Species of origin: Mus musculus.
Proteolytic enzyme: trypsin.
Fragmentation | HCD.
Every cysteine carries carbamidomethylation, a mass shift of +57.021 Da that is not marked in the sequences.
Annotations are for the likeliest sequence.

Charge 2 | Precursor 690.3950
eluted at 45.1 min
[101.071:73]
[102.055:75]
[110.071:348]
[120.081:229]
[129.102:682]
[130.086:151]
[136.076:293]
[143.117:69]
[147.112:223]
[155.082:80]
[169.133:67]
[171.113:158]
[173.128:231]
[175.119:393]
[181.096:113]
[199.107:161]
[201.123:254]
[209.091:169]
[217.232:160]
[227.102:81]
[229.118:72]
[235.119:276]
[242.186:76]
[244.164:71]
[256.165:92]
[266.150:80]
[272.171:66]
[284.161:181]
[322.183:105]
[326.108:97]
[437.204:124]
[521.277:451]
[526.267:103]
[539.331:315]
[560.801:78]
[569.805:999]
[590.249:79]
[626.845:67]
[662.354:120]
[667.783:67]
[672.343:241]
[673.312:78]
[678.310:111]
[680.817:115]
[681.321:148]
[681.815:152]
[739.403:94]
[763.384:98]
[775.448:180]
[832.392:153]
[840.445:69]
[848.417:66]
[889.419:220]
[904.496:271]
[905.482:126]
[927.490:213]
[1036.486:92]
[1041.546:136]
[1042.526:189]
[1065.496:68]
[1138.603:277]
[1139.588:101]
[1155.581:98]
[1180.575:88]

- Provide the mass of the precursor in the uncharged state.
  Mass (neutral) 1378.775 Da, computed as (m/z − 1.00728) × 2.

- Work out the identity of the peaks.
  175.119: y1 +R, 775.448: y6, 904.496: y7 +E, 1041.546: y8 +H, 521.277: y8²⁺, 1138.603: y9 +P, 569.805: y9²⁺, 242.186: b2 +KL, 560.801: y9-H2O²⁺, 102.055: imm(E), 110.071: imm(H)

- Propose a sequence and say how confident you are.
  {"KLPHELCTLIR": "very strong"}

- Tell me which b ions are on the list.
  b2.

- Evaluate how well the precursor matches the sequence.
  m/z calculated: 690.3950. Resulting error: 0.0 ppm.

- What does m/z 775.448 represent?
  The signal at m/z 775.448 is annotated y6: the last 6 residues (LCTLIR), charge 1+.